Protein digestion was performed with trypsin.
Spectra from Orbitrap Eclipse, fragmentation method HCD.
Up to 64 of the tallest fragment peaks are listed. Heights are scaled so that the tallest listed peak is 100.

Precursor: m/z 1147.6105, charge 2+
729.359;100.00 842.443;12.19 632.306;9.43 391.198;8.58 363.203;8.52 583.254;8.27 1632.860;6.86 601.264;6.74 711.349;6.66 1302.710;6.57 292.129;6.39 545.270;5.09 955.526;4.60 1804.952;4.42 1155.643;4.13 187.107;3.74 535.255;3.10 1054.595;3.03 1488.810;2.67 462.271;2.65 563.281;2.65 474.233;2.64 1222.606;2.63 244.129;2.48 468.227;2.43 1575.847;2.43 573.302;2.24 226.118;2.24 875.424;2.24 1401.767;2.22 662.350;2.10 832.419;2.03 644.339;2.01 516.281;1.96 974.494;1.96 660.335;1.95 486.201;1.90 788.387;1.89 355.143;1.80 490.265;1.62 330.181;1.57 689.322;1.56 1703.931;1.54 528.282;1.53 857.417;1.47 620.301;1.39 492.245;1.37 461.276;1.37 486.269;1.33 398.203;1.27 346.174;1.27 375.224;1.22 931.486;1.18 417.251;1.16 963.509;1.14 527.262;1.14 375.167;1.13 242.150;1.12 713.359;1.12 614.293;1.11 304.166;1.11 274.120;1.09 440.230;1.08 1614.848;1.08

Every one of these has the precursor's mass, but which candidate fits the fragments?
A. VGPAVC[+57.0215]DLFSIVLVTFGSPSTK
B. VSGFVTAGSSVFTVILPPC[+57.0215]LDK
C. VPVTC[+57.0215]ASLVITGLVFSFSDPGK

Choose B, VSGFVTAGSSVFTVILPPC[+57.0215]LDK.

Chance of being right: 99%
Peak annotations: 375.224 y3; 535.255 y4; 632.306 y5; 729.359 y6; 842.443 y7; 955.526 y8; 1054.595 y9; 1155.643 y10; 1302.710 y11; 1401.767 y12; 1488.810 y13; 1575.847 y14; 1632.860 y15; 1804.952 y17; 187.107 b2; 244.129 b3; 391.198 b4; 490.265 b5; 662.350 b7; 614.293 y5-H2O; 711.349 y6-H2O; 1614.848 y15-H2O; 226.118 b3-H2O; 573.302 b6-H2O; 644.339 b7-H2O; 788.387 b9-H2O; 875.424 b10-H2O; 974.494 b11-H2O; 1222.606 b13-H2O; 363.203 a4; 462.271 a5; 274.120 internal C[+57.0215]L; 292.129 internal SGF; 304.166 internal GFV; 355.143 internal PPC[+57.0215]; 461.276 internal FTVI; 468.227 internal LPPC[+57.0215]; 486.201 internal PC[+57.0215]LD; 583.254 internal PPC[+57.0215]LD